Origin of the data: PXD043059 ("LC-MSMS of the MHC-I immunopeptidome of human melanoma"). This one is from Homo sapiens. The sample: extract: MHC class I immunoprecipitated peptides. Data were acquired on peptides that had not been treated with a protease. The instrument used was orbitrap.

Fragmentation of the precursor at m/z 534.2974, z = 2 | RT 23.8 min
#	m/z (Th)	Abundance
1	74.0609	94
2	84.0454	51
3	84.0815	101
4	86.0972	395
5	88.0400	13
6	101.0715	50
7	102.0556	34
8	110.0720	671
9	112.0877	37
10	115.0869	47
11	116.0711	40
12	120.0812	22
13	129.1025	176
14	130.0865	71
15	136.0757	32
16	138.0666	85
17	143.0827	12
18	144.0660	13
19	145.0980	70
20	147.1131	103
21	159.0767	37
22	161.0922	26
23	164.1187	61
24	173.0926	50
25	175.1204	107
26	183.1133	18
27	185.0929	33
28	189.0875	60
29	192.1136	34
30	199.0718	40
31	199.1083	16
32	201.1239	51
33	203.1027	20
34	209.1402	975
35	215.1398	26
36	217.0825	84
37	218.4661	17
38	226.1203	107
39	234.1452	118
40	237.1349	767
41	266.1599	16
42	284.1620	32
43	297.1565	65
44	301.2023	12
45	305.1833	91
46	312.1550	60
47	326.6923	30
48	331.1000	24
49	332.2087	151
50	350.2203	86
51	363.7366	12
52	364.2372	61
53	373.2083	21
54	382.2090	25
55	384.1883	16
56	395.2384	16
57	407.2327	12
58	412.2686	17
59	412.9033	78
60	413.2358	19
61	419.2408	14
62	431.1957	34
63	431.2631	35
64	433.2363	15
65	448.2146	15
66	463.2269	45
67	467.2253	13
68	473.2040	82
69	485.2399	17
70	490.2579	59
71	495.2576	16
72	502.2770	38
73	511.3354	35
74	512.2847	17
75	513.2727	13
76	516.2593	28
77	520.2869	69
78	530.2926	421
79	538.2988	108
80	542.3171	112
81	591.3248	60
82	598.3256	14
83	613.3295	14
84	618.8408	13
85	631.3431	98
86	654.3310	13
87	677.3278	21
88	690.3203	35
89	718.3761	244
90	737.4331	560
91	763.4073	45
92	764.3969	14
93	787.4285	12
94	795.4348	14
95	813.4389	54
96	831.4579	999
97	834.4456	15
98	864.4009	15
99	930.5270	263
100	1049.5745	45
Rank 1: HVISTPQASK, probability 0.99
Modifications: none | Elemental formula: C46H78N14O15 | Theoretical neutral mass: 1066.5771 Da | Precursor error: +2.9 ppm | Intensity explained: 72% | Measured neutral mass: 1066.580 Da
Matched peaks: 74.0609 is immonium T | 84.0454 is immonium Q-NH3 | 84.0815 is immonium K-NH3 | 86.0972 is immonium L/I | 101.0715 is immonium Q | 110.0720 is immonium H | 129.1025 is y1-H2O+ | 130.0865 is y1-NH3+ | 147.1131 is y1+ | 159.0767 is int(AS) | 161.0922 is int(ST-CO) | 183.1133 is int(IS-H2O) | 189.0875 is int(ST) | 199.1083 is int(TP) | 201.1239 is int(IS) | 209.1402 is a2+ | 226.1203 is int(PQ) | 234.1452 is y2+ | 237.1349 is b2+ | 297.1565 is int(PQA) | 305.1833 is y3+ | 332.2087 is b3-H2O+ | 350.2203 is b3+ | 373.2083 is b7-H2O++ | 382.2090 is b7++ | 384.1883 is int(PQAS) | 407.2327 is y8-H2O++ | 419.2408 is b4-H2O+ | 433.2363 is y4+ | 512.2847 is y5-H2O+ | 513.2727 is y5-NH3+ | 520.2869 is b5-H2O+ | 530.2926 is y5+ | 538.2988 is b5+ | 613.3295 is y6-H2O+ | 631.3431 is y6+ | 718.3761 is y7+ | 763.4073 is b7+ | 813.4389 is y8-H2O+ | 831.4579 is y8+ | 834.4456 is b8+ | 930.5270 is y9+